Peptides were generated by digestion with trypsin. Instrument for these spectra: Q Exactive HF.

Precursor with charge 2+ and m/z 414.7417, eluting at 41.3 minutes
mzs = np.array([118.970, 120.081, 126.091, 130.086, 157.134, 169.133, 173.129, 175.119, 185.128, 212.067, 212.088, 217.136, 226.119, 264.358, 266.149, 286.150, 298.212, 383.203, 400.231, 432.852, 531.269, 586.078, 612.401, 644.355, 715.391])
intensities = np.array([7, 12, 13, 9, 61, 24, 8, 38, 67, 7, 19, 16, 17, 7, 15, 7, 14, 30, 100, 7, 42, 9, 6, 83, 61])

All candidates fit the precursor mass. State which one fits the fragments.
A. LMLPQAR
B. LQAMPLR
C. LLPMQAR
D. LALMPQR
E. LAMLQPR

Selected: D, LALMPQR. How many b and y ions match? 2 for A, 2 for B, 2 for C, 7 for D and 5 for E.

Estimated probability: 99%
Peak assignments:
175.12,y1+
400.23,y3+
531.27,y4+
644.36,y5+
715.39,y6+
185.13,b2+
298.21,b3+
286.15,y2-NH3+
383.20,y3-NH3+
157.13,a2+
226.12,int(PQ)